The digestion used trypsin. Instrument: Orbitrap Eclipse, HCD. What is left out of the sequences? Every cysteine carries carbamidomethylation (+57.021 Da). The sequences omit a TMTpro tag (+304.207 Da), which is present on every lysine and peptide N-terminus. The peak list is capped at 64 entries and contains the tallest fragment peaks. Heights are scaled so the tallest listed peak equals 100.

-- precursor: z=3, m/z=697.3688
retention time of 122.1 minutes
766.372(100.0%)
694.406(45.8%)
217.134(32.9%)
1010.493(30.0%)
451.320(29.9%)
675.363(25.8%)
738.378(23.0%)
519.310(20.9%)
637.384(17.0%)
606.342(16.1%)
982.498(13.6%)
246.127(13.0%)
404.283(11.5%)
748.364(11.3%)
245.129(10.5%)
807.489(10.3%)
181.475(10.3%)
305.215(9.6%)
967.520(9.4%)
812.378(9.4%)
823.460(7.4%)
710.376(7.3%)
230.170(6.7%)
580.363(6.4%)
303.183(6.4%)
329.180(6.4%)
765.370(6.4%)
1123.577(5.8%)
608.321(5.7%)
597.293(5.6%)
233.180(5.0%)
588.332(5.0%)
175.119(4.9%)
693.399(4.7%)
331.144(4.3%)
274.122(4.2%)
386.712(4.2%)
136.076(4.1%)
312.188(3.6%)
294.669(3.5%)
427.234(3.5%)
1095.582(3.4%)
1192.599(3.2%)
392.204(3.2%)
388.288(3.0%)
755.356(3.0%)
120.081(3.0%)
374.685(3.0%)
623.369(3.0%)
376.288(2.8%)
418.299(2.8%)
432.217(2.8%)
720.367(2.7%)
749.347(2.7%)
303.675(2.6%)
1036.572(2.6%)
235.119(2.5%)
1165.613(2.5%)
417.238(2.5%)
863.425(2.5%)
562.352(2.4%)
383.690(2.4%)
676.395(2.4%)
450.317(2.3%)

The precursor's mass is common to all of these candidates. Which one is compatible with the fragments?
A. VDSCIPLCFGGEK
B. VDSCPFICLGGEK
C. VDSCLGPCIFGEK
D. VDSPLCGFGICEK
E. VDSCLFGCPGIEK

The answer is B, VDSCPFICLGGEK. Matches among the b and y ions: 8 for A, 13 for B, 7 for C, 6 for D and 6 for E.

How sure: 0.99
Marked peaks: F immonium at 120.081, internal PF-CO at 217.134, internal PF at 245.129, internal IC-CO at 246.127, internal IC at 274.122, intact tag at 305.215, internal CLG at 331.144, a1 at 376.288, b1 at 404.283, y1 at 451.320, b2 at 519.310, y2-H2O at 562.352, y2 at 580.363, b3-H2O at 588.332, b3 at 606.342, y3 at 637.384, y4-H2O at 676.395, y4 at 694.406, a4 at 738.378, b4-H2O at 748.364, b4 at 766.372, y5 at 807.489, b5 at 863.425, y6 at 967.520, a6 at 982.498, b6 at 1010.493, a7 at 1095.582, b7 at 1123.577
Likely also present: SSEM(+15.99)GIENVILGMPHR (3+, m/z 697.36): y1 at 175.119, y5 at 597.293, b3 at 608.321, y6 at 710.376, b4 at 755.356, b5 at 812.378, y7 at 823.460, y9 at 1036.572, y10 at 1165.613